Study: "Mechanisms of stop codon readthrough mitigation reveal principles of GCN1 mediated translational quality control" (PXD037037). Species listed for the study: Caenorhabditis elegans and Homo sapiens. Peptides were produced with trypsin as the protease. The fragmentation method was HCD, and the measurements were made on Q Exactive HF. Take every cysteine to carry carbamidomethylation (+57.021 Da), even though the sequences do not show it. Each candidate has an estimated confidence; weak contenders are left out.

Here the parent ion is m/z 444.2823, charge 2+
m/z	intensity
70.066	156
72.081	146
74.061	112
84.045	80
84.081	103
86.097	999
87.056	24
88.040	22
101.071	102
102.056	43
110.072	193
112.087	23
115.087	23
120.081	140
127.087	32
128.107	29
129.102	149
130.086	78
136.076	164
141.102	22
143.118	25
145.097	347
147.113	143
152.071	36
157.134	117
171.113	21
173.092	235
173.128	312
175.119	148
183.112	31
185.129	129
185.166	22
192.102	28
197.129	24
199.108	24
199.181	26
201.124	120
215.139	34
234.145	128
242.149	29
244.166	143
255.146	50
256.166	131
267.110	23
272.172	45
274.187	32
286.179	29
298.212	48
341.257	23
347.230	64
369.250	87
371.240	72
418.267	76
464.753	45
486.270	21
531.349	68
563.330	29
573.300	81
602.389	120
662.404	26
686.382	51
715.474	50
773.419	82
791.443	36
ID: TAIAIAISK 99%
Modifications: none
Monoisotopic mass: 886.5488 Da
Precursor error: +1.4 ppm
From protein: RuvB-like 2 (ruvb-2, Q9GZH2)
Protein positions: 80-88
Measured neutral mass: 886.550 Da
Order not shown by the fragments: T1-A2
Assignments:
  74.061 a1
  84.081 imm K-NH3
  86.097 imm L/I
  129.102 y1-H2O
  130.086 y1-NH3
  145.097 a2
  147.113 y1
  157.134 int AI-CO
  173.092 b2
  185.129 int AI
  201.124 y4-NH3²⁺
  234.145 y2
  256.166 int AIA
  286.179 b3
  298.212 int IAI
  347.230 y3
  369.250 int AIAI
  418.267 y4
  531.349 y5
  602.389 y6
  715.474 y7